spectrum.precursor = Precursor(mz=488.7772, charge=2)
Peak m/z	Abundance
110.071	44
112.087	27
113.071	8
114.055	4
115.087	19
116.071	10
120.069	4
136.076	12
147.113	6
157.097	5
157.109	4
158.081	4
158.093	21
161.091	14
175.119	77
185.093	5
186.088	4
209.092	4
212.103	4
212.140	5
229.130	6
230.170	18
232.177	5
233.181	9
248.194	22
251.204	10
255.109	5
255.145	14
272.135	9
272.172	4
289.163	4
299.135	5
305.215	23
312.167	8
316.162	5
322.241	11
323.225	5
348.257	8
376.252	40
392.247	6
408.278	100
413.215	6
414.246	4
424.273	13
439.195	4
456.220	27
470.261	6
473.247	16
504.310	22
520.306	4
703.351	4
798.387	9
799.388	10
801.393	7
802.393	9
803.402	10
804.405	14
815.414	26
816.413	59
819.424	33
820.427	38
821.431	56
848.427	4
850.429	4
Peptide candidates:
1. [TMTpro]-AGSQGPR: 0.90
Modifications: a TMTpro tag on the N-terminus; Formula: C34[13C]7H70N12[15N]2O13; Theoretical neutral mass: 975.5422 Da; Precursor error: -2.4 ppm; Cleavages seen: 4 of 6; Organism: Homo sapiens; Order taken from the database: G2-S3, Q4-G5
Explained peaks:
immonium R-NH3	112.087
y1-H2O	157.109
y1-NH3	158.093
y1	175.119
y4²⁺	229.130
y2-NH3	255.145
y2	272.172
intact tag	305.215
y3-NH3	312.167
a1	348.257
b1	376.252
b3	520.306

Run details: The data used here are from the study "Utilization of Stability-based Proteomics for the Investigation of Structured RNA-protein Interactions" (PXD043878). Sample from Homo sapiens. Sample details: strain: LNCaP; material: nuclear lysate. Digestion: trypsin. Acquired on Orbitrap Exploris 480 with HCD.